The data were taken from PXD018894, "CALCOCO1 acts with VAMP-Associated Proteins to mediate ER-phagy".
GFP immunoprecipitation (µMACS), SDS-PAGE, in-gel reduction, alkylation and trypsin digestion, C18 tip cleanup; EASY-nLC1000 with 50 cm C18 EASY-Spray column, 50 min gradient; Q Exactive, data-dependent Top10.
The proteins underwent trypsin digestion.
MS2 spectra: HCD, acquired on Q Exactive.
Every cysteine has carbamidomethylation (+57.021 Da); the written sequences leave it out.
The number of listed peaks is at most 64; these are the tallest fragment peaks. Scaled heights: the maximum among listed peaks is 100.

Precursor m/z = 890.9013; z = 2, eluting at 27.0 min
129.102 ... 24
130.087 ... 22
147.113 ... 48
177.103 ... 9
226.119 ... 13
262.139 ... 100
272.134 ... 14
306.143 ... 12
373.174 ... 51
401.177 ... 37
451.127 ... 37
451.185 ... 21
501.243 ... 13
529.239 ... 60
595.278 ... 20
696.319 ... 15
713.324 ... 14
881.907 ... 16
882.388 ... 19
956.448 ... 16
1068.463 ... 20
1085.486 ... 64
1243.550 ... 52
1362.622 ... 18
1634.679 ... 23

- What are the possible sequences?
  RDEQPSGSVETGFEDK
Confidence: 0.99
Also possible: none

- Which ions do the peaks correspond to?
  129.10 y1-H2O | 130.09 y1-NH3 | 147.11 y1 | 226.12 internal-QP | 262.14 y2 | 272.13 b2 | 306.14 internal-TGF | 373.17 y3-H2O | 401.18 b3 | 501.24 a4 | 529.24 b4 | 595.28 y5 | 696.32 y6 | 713.32 b6 | 881.91 p-H2O++ | 882.39 p-NH3++ | 956.45 b9 | 1068.46 b10-NH3 | 1085.49 b10 | 1243.55 b12 | 1362.62 y13-H2O | 1634.68 b15

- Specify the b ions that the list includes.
  b2, b3, b4, b6, b9, b10, b12 and b15.